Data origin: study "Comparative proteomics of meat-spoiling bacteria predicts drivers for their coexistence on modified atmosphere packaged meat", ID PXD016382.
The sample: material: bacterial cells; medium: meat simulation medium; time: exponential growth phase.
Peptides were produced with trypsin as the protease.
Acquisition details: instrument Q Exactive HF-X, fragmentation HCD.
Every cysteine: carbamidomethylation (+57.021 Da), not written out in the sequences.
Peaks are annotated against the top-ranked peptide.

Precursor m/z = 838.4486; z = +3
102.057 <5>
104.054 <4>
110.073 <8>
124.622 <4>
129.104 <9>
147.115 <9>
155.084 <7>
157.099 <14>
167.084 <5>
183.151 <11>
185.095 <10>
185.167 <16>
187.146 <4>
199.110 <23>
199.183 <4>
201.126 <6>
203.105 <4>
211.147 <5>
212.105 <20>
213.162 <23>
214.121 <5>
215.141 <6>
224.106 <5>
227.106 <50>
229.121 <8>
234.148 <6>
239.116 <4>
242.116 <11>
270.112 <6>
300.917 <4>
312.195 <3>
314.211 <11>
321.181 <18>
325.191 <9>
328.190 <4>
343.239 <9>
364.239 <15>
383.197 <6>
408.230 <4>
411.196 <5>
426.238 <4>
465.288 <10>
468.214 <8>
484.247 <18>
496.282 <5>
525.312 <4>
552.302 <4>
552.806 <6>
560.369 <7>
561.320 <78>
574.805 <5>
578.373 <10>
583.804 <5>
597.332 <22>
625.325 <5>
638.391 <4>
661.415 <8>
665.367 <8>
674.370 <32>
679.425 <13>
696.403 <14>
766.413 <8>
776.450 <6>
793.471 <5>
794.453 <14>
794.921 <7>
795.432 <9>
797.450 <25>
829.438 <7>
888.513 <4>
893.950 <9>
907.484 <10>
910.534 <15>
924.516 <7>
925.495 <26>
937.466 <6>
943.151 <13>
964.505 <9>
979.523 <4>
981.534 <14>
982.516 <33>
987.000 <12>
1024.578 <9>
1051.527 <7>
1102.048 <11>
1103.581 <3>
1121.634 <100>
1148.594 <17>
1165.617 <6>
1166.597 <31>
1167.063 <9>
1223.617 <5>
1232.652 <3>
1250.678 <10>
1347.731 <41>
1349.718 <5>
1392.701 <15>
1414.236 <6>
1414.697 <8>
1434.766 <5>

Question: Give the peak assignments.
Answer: {"y1": 147.115, "y2": 234.148, "y3": 321.181, "y4": 484.247, "y5": 597.332, "y6": 696.403, "y7": 797.450, "y8": 910.534, "y9": 1024.578, "y10": 1121.634, "y10^2+": 561.320, "y11": 1250.678, "y12": 1347.731, "y12^2+": 674.370, "y13": 1434.766, "y14^2+": 766.413, "y15^2+": 794.921, "b3": 364.239, "b4": 465.288, "b5": 578.373, "b6": 679.425, "b7": 794.453, "b8": 925.495, "b9": 982.516, "b11": 1166.597, "b11^2+": 583.804, "b13": 1392.701, "y1-H2O": 129.104, "y10-NH3^2+": 552.806, "y12-H2O^2+": 665.367, "b6-H2O": 661.415, "b8-H2O": 907.484, "b9-H2O": 964.505, "b11-H2O": 1148.594, "b11-H2O^2+": 574.805, "a2": 199.183, "internal GP": 155.084, "internal PS-CO": 157.099, "internal PS-H2O": 167.084, "internal PS": 185.095, "internal VL-CO": 185.167, "internal TL-CO": 187.146, "internal PE-CO": 199.110, "internal TV": 201.126, "internal PN": 212.105, "internal VL": 213.162, "internal TL": 215.141, "internal GPS-H2O": 224.106, "internal PE": 227.106, "internal HT": 239.116, "internal GPS": 242.116, "internal LTV": 314.211, "internal PNL": 325.191, "internal PSPE": 411.196, "internal PNLT": 426.238, "internal PNLTV": 525.312, "internal PNLTVL": 638.391, "E immonium": 102.057, "M immonium": 104.054, "H immonium": 110.073}

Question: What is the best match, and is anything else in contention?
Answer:
#1 ILHTLTN(deam)MGPSPEPNLTVLYSSK	0.99

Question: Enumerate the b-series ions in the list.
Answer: b3, b4, b5, b6, b7, b8, b9, b11 and b13.